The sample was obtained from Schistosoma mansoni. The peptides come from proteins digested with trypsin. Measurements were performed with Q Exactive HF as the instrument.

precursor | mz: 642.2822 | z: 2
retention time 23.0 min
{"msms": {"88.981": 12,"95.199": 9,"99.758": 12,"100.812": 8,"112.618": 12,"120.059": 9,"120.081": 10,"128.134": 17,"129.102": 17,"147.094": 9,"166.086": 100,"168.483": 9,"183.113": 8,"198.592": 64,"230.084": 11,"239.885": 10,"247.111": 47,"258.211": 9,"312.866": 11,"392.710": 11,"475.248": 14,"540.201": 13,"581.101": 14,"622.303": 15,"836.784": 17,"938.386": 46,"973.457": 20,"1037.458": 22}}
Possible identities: {"VM(ox)VGGM(ox)SDVNDK": "90%"}
Calculated mass: 1282.5533 Da | Precursor mass error: -2.7 ppm | Matched intensity: 31% | Backbone bonds with an ion: 3 of 11 | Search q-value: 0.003 | Protein: Aldehyde dehydrogenase (A0A3Q0KTF3) | Location: 307-318 | Neutral mass: 1282.550 Da | Residues the ladder does not order: V1-M2, G4-D8, V9-K12
Matched peaks:
247.111 → b2+
938.386 → y9+
1037.458 → y10+
973.457 → y10-CH4SO+
129.102 → y1-H2O+
475.248 → y4+
183.113 → b2-CH4SO+